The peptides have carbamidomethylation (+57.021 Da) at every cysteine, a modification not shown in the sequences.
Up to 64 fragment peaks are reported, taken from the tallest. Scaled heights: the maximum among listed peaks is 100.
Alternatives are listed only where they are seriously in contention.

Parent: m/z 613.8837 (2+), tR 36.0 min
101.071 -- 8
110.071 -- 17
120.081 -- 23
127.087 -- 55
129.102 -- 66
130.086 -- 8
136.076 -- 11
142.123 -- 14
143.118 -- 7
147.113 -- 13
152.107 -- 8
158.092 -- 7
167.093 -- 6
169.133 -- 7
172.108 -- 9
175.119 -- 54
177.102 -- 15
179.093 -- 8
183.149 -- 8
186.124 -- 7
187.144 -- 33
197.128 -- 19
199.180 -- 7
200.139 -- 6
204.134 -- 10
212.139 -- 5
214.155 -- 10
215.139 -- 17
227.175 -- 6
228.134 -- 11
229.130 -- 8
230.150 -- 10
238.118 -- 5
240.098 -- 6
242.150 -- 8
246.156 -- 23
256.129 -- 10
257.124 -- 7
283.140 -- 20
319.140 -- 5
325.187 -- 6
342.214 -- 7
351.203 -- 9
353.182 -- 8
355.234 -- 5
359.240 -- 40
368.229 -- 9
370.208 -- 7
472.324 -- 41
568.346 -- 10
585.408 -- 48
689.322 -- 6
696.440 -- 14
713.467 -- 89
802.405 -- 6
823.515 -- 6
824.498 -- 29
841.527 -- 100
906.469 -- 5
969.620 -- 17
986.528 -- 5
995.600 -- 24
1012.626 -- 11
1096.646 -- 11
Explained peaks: 175.119 y1 +R; 246.156 y2 +A; 359.240 y3 +L; 472.324 y4 +I; 585.408 y5 +L; 713.467 y6 +Q; 841.527 y7 +Q; 1012.626 y8 +K[+43.0058]; 215.139 b2 +LT; 158.092 y1-NH3; 229.130 y2-NH3; 342.214 y3-NH3; 696.440 y6-NH3; 824.498 y7-NH3; 995.600 y8-NH3; 1096.646 y9-NH3; 197.128 b2-H2O; 368.229 b3-H2O; 187.144 a2; 199.180 internal-LI-CO; 214.155 internal-QL-CO; 227.175 internal-LI; 242.150 internal-QL; 257.124 internal-QQ; 355.234 internal-QLI; 370.208 internal-QQL; 101.071 immonium Q
Candidates:
  LTK[+43.0058]QQLILAR: 90%
  [+43.0058]-LTKQQLILAR: 10%
Same sequence; the site is what is uncertain.
Modifications: carbamylation on K3; Calculated mass: 1225.7507 Da; Error: +1.8 ppm; Bonds covered: 8 of 9; From protein: 26S proteasome non-ATPase regulatory subunit 8 (PSMD8, P48556); Location: 136-145; Neutral mass: 1225.753 Da

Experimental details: Organism: Homo sapiens. Sample conditions: clinical group: histologically normal; time: adult; material: CD4+ T cells; extract: SDS-PAGE gel protein fractionation; method: gel fractionation, LTQ Orbitrap Velos; fraction: 18. Proteins were proteolysed with trypsin. These are HCD spectra.